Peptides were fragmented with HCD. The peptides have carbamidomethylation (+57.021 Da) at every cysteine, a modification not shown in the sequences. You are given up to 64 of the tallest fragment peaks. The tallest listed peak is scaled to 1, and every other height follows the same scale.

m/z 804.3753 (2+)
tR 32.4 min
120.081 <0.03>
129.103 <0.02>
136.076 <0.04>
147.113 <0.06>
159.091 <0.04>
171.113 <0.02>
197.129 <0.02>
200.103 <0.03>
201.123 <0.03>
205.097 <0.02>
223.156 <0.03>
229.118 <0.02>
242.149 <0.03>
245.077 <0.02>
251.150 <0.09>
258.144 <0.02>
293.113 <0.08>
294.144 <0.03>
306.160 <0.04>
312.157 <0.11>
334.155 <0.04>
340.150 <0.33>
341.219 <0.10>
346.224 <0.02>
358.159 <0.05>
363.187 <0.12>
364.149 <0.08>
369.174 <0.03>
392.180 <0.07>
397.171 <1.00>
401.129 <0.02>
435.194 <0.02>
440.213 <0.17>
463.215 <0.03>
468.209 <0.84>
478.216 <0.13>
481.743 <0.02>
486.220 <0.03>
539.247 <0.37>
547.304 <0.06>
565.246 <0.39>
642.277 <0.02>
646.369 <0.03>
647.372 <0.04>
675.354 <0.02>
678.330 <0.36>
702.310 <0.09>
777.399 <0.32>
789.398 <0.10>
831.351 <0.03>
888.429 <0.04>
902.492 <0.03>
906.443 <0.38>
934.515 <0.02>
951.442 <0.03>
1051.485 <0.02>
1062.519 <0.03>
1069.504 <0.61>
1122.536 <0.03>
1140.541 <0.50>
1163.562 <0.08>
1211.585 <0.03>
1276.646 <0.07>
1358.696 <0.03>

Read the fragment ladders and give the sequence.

The precursor has m/z 804.3753 and charge 2+, which gives a neutral mass of 1606.736 Da.

Take water plus a proton (19.018) as the start and read the y series from the C-terminus:
y1 147.113: +128.095 = K
y3 363.187: +216.074 = a gap that could be D + T, or E + S
y4 478.216: +115.029 = D
y5 565.246: +87.030 = S
y6 678.330: +113.084 = L/I
y7 777.399: +99.069 = V
y8 906.443: +129.044 = E
y9 1069.504: +163.061 = Y
y10 1140.541: +71.037 = A
y11 1211.585: +71.044 = A
MH+ exceeds the last y ion by 396.16, corresponding to a stretch that the mass alone does not identify

b series, read from the N-terminus, starting from a proton (1.007):
b? 340.150: +339.143 = a stretch that the mass alone does not identify
b? 397.171: +57.021 = G
b? 468.209: +71.038 = A
b? 539.247: +71.038 = A
b? 702.310: +163.063 = Y
b? 831.351: +129.041 = E

Combined: [gap 339.143]GAAYEVLSD[gap 216.074]K. These steps give only the mass of each gap. I and L are not distinguished.

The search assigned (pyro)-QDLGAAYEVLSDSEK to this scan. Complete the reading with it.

- (pyro)-QDL: calculated 339.143, observed 339.143
- SE: calculated 216.075, observed 216.074
Calculated mass 1606.736 Da; observed 1606.736 Da.

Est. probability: 0.99
Explained peaks: y1 (147.11) | y3 (363.19) | y4 (478.22) | y5 (565.25) | y6 (678.33) | y7 (777.40) | y8 (906.44) | y9 (1069.50) | y10 (1140.54) | y11 (1211.59) | b3 (340.15) | b4 (397.17) | b5 (468.21) | b6 (539.25) | b7 (702.31) | b8 (831.35) | y1-H2O (129.10) | y2-H2O (258.14) | y8-H2O (888.43) | y9-H2O (1051.49) | y10-H2O (1122.54) | a3 (312.16) | a4 (369.17) | a5 (440.21) | internal LG (171.11) | internal GAA (200.10) | internal LS (201.12) | internal DL (229.12) | internal LGA (242.15) | internal YE (293.11) | internal AYE (364.15) | internal YEV (392.18) | immonium Y (136.08)